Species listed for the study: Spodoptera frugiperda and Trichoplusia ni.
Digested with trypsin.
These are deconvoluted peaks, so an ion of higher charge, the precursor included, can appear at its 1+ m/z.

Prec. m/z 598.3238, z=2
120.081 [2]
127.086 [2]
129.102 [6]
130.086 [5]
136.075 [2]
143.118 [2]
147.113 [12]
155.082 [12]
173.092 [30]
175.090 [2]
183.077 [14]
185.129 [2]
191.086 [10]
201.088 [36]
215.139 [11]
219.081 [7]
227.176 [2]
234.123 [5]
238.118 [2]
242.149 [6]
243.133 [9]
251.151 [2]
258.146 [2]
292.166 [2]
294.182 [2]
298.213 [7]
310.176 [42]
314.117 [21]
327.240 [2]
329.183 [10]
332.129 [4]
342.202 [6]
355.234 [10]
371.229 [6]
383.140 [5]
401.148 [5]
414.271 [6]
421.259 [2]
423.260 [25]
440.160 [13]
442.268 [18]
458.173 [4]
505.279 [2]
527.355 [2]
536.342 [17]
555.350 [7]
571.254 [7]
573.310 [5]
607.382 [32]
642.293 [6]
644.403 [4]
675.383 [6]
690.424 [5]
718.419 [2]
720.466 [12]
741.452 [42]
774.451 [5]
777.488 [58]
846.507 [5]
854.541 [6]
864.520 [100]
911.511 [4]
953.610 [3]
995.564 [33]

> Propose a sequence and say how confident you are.
EAMSGLALIYK
Estimated probability: 99%

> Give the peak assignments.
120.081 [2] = none
127.086 [2] = none
129.102 [6] = y1-H2O
130.086 [5] = y1-NH3
136.075 [2] = immonium Y
143.118 [2] = none
147.113 [12] = y1
155.082 [12] = none
173.092 [30] = a2
175.090 [2] = none
183.077 [14] = b2-H2O
185.129 [2] = internal LA
191.086 [10] = internal MS-CO
201.088 [36] = b2
215.139 [11] = none
219.081 [7] = internal MS
227.176 [2] = internal LI
234.123 [5] = none
238.118 [2] = none
242.149 [6] = internal GLA
243.133 [9] = none
251.151 [2] = none
258.146 [2] = internal SGL
292.166 [2] = y2-H2O
294.182 [2] = none
298.213 [7] = internal LAL
310.176 [42] = y2
314.117 [21] = b3-H2O
327.240 [2] = none
329.183 [10] = internal SGLA
332.129 [4] = b3
342.202 [6] = none
355.234 [10] = internal GLAL
371.229 [6] = none
383.140 [5] = none
401.148 [5] = b4-H2O
414.271 [6] = none
421.259 [2] = none
423.260 [25] = y3
440.160 [13] = none
442.268 [18] = none
458.173 [4] = b5-H2O
505.279 [2] = none
527.355 [2] = none
536.342 [17] = y4
555.350 [7] = none
571.254 [7] = b6-H2O
573.310 [5] = none
607.382 [32] = y5
642.293 [6] = b7-H2O
644.403 [4] = none
675.383 [6] = none
690.424 [5] = none
718.419 [2] = none
720.466 [12] = y6
741.452 [42] = none
774.451 [5] = none
777.488 [58] = y7
846.507 [5] = y8-H2O
854.541 [6] = none
864.520 [100] = y8
911.511 [4] = none
953.610 [3] = none
995.564 [33] = y9

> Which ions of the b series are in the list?
b2 and b3.

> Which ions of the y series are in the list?
y1, y2, y3, y4, y5, y6, y7, y8 and y9.